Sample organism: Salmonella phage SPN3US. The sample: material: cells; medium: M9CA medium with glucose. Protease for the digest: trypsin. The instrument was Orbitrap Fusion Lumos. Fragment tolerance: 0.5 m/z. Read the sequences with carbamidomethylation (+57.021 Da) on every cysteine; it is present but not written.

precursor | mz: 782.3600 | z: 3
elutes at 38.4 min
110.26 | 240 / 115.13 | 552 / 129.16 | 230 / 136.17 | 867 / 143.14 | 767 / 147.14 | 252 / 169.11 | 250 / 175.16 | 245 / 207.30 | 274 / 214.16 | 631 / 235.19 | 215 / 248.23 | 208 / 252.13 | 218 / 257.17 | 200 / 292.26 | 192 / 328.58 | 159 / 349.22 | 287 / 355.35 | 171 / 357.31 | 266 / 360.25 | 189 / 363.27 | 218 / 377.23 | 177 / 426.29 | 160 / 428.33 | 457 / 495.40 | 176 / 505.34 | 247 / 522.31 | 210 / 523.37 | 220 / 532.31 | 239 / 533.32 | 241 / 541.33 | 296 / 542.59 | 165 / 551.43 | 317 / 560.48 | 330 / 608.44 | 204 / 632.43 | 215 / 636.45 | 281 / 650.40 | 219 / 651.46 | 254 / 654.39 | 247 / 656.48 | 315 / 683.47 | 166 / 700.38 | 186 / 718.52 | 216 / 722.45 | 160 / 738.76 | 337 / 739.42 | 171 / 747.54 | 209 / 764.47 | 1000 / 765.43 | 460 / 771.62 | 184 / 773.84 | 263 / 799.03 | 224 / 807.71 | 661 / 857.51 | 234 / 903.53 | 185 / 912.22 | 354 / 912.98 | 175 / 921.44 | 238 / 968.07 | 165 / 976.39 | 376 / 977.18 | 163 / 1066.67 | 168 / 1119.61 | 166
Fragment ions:
110.26	Imm-H
115.13	a2
129.16	y1-H2O
136.17	Imm-Y
143.14	b2
147.14	y1
214.16	b3
248.23	y2
349.22	a4
377.23	b4
505.34	b5
523.37	y4-H2O
541.33	y4
560.48	y9²⁺
656.48	y5
738.76	y13²⁺
807.71	y14²⁺
1066.67	y18²⁺
1119.61	y9
Likeliest peptide: AAAYQQVHNAGDAYNDDRHTK
How sure: near certain, 99%
Modified residues: none
Molecular formula: C98H145N33O35
Mass error: +0.0 ppm
Share of listed intensity explained: 38%
Protein: Uncharacterized protein (SPN3US_0078, G5DEH1)
Organism: Salmonella phage
Precursor neutral mass: 2344.058 Da
Order not shown by the fragments: Q6-V7, N9-D12, A13-D16, R18-H19